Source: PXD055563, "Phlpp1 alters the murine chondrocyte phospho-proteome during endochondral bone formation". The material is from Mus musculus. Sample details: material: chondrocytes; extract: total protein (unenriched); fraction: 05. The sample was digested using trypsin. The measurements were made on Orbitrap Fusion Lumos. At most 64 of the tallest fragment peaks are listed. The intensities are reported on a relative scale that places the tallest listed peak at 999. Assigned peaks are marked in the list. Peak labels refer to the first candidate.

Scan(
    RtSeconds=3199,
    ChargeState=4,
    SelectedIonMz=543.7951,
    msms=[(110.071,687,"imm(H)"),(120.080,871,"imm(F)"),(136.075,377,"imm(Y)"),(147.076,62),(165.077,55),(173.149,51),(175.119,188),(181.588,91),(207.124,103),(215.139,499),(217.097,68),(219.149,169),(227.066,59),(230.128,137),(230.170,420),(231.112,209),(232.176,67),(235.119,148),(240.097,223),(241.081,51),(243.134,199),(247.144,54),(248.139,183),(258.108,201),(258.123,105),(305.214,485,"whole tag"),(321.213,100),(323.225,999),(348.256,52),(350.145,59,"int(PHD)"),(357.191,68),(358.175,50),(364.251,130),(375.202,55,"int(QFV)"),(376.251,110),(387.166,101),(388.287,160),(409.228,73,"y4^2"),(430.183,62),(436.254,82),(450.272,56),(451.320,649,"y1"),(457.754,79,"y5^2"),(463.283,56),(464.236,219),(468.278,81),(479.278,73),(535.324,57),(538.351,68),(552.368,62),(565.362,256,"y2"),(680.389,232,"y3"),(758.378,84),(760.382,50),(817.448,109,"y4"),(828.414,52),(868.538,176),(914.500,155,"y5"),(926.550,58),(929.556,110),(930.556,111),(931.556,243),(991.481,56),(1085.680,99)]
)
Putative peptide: (+304.21)-IEQFVYSSPHDNK(+304.21)
Confidence: 0.90
PTMs: a TMTpro tag on the N-terminus and a TMTpro tag on K13 | Error: +0.2 ppm | Share of listed intensity explained: 37% | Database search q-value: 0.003 | Protein's organism: Mus musculus